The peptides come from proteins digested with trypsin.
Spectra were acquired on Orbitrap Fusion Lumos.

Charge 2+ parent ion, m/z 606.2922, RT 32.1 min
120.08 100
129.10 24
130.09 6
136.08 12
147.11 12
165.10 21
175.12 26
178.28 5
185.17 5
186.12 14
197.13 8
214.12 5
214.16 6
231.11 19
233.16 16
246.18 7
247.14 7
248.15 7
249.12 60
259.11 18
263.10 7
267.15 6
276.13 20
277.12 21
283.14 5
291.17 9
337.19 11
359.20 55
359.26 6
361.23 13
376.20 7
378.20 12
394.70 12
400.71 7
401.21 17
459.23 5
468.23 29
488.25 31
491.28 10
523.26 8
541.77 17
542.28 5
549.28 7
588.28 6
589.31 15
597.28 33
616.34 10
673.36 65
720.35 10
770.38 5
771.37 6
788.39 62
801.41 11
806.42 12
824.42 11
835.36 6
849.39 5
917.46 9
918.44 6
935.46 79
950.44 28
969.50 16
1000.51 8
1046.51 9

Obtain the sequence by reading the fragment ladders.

The precursor at m/z 606.2922 with charge 2+ has a neutral mass of 1210.570 Da.

Reading the y ions from the C-terminus, with water plus a proton (19.018) as the start:
y1 175.12: +156.10 = R
y3 359.20: +184.08 = a mass that would fit P + S
y4 488.25: +129.05 = E
y5 616.34: +128.09 = K
y6 673.36: +57.02 = G
y7 788.39: +115.03 = D
y8 935.46: +147.07 = F
MH+ - last y ion: 276.12 = a mass that would fit E + F

Together the steps give <gap 276.12>FDGKE<gap 184.08>R, with each open stretch written as its mass.

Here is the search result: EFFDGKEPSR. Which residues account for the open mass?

276.12 Da is EF, whose residues add up to 276.111.
184.08 Da is PS, whose residues add up to 184.085.
The whole peptide comes to 1210.562 Da, against 1210.570 measured.

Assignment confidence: 99%
Annotated peaks: 120.08 Imm-F; 175.12 y1; 186.12 internal-GK; 249.12 a2; 259.11 b2-H2O; 263.10 internal-FD; 277.12 b2; 337.19 y6++; 359.20 y3; 394.70 y7++; 459.23 y8-H2O++; 468.23 y8++; 488.25 y4; 541.77 y9++; 597.28 precursor-H2O++; 616.34 y5; 673.36 y6; 770.38 y7-H2O; 771.37 y7-NH3; 788.39 y7; 835.36 b7-H2O; 918.44 y8-NH3; 935.46 y8